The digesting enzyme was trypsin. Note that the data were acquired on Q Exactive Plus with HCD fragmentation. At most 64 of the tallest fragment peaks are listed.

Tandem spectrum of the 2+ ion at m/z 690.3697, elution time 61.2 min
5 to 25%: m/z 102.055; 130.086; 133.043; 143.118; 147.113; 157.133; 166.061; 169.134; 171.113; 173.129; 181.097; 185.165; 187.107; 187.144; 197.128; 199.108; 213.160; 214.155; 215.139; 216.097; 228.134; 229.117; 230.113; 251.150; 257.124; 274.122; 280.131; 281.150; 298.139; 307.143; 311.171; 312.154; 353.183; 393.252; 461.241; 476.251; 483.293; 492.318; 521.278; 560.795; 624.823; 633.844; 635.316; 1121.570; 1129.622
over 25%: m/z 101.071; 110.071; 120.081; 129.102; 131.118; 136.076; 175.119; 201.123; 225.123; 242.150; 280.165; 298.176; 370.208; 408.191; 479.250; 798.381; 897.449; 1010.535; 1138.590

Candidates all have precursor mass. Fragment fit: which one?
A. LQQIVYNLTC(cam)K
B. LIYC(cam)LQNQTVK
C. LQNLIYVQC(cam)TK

Candidate A. Number of matched b and y ions: 12 for A, 1 for B and 6 for C.

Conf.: firm
Ion assignments: y1 at 147.113, y2 at 307.143, y3 at 408.191, y4 at 521.278, y5 at 635.316, y6 at 798.381, y7 at 897.449, y8 at 1010.535, y9 at 1138.590, b2 at 242.150, b3 at 370.208, b4 at 483.293, y1-H2O at 129.102, y1-NH3 at 130.086, y9-NH3 at 1121.570, y9-H2O++ at 560.795, y10-H2O++ at 624.823, b2-NH3 at 225.123, b3-NH3 at 353.183, a2 at 214.155, int(IV-CO) at 185.165, int(LT-CO) at 187.144, int(LT-H2O) at 197.128, int(IV) at 213.160, int(LT) at 215.139, int(NL) at 228.134, int(QQ) at 257.124, imm Q at 101.071, imm C(cam) at 133.043, imm Y at 136.076